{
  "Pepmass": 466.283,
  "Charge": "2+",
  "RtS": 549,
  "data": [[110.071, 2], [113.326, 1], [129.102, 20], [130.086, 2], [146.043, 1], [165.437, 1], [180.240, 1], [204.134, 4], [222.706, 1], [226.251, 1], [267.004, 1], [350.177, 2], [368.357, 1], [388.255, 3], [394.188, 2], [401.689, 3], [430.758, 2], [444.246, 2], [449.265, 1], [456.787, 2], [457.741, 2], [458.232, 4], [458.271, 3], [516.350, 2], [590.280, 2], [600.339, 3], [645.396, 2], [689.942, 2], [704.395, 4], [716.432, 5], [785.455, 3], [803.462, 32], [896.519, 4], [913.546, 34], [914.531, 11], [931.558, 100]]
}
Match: KSAEKALGK
Match probability: 99%
Other possibilities: none
Formula: C40H74N12O13 | Matched intensity: 65% | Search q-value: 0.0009 | Taxon: Homo sapiens | Order not fixed by the main ion series: A6-L7
Fragment annotation: 931.558: p | 803.462: y8 | 129.102: y1-H2O | 716.432: y7 | 204.134: y2 | 388.255: y4 | 785.455: b8 | 130.086: y1-NH3 | 645.396: y6 | 516.350: y5

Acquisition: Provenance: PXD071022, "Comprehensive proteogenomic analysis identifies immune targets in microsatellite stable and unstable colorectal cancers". The material is from Homo sapiens. Protease treatment was omitted before the peptides were measured. What were the spectra measured on? Orbitrap Ascend.